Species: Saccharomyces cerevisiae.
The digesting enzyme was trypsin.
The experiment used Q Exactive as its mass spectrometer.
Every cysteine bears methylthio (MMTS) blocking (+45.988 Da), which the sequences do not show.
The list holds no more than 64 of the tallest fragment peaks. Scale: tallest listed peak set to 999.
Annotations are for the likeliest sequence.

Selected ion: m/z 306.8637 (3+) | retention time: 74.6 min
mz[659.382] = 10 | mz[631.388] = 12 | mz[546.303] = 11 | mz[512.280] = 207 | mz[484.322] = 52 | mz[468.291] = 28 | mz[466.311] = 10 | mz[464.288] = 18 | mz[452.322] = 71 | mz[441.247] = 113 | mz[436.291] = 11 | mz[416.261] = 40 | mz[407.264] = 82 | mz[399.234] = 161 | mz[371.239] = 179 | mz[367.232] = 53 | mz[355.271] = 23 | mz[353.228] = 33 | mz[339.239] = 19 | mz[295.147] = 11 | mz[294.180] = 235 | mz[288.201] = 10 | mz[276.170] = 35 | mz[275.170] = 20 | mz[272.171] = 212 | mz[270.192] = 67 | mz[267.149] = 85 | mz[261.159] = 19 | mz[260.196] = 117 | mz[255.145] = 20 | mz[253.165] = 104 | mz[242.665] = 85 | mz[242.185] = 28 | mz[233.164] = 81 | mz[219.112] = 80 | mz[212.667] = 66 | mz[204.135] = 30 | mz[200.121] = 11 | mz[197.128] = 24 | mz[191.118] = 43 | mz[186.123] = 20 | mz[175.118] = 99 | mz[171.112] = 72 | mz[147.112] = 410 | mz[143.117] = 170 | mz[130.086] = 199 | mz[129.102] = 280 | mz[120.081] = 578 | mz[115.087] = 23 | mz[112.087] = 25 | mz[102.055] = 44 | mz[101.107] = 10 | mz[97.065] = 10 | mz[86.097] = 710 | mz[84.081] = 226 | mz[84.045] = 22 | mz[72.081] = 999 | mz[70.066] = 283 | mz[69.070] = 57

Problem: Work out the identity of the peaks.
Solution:
147.112  y1 +K
260.196  y2 +L
407.264  y3 +F
204.135  y3 2+
270.192  b2 +LR
399.234  b3 +E
200.121  b3 2+
659.382  b5 +IF
129.102  y1-H2O
130.086  y1-NH3
242.185  y2-H2O
253.165  b2-NH3
191.118  b3-H2O 2+
371.239  a3
631.388  a5
233.164  int(IF-CO)
261.159  int(IF)
546.303  int(REIF)
84.045  immonium E-H2O
84.081  immonium K-NH3
86.097  immonium L/I
101.107  immonium K
102.055  immonium E
112.087  immonium R-NH3
120.081  immonium F

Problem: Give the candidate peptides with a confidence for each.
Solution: {"LREIFLK": "confident, 98%"}

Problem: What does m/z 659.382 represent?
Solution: Identity of m/z 659.382: b5 - the first 5 residues (LREIF), charge 1+.

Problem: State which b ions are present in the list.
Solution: b2, b3 and b5.

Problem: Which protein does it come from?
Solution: AMP deaminase (AMD1, P15274), residues 446 to 452.